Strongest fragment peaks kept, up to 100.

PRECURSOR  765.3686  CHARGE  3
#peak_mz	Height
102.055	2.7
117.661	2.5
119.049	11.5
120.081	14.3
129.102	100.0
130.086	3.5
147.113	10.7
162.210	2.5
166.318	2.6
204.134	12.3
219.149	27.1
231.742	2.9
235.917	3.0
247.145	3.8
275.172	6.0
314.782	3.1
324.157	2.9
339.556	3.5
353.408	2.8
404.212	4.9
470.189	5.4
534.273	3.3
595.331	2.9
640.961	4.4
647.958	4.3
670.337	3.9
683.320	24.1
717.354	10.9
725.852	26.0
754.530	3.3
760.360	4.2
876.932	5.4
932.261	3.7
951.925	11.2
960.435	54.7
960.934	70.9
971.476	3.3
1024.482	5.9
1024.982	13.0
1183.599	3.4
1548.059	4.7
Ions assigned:
y1 +K: 147.113
y2 +G: 204.134
y3 +A: 275.172
y4 +E: 404.212
y13²⁺: 725.852
y18²⁺: 960.435
y19²⁺ +K: 1024.482
b2 +FV: 247.145
b12²⁺: 683.320
y1-H2O: 129.102
y1-NH3: 130.086
y18-NH3²⁺: 951.925
a2: 219.149
internal PGAEN[+0.9840]: 470.189
Imm-E: 102.055
Imm-F: 120.081
y18²⁺+i: 960.934
y19²⁺+i: 1024.982
Peptide matches:
1) FVKPGAEN[+0.9840]SRDYPDLAEEAGK [very likely]
Formula: C100H152N26O36; Order not shown by the fragments: F1-V2, P4-N8, S9-Y12, P13-E17

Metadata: The sample was obtained from Homo sapiens. Conditions of this sample: method: Q Exactive, LC-MS/MS. Enzyme: trypsin. Spectra were acquired by HCD fragmentation.